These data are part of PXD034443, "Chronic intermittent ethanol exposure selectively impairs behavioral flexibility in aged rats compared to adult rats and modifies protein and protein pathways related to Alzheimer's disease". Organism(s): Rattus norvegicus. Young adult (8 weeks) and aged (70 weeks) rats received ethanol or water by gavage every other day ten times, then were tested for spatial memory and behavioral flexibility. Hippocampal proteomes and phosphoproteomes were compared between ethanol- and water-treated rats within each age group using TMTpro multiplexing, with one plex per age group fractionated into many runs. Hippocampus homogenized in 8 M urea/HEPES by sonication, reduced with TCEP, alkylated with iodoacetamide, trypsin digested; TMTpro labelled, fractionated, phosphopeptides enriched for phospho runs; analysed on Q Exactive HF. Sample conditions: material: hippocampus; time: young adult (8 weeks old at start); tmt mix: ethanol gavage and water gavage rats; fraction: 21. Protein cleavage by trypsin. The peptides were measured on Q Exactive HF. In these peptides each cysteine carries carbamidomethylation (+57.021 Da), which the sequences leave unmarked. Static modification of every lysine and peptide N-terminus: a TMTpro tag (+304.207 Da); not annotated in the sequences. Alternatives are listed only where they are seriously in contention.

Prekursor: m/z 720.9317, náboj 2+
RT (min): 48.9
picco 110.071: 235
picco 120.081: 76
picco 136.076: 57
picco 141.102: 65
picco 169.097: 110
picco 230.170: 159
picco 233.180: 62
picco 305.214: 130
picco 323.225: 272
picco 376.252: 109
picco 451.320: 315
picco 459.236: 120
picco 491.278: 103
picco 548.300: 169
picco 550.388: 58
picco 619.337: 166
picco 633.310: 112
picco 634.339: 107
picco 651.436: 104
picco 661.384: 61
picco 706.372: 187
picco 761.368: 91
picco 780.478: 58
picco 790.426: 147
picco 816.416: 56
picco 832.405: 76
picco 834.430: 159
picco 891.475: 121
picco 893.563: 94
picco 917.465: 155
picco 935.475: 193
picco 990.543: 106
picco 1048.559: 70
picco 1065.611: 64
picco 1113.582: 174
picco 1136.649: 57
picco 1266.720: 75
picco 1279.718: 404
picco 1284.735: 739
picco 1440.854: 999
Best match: AGDLETVK [0.99]
Modified residues: only the fixed ones; Calculated monoisotopic mass: 1439.8481 Da; Error: +0.5 ppm; Intensity explained: 38%; Backbone bonds with an ion: 6 of 7; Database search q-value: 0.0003; Neutral mass: 1439.849 Da; Order taken from the database: G2-D3
Explained peaks:
- tag ion, 305.21
- b1, 376.25
- y1, 451.32
- b3, 548.30
- y2, 550.39
- y3, 651.44
- b4, 661.38
- y4, 780.48
- b5, 790.43
- b6, 891.48
- y5, 893.56
- b7, 990.54
- y7, 1065.61
- p, 1440.85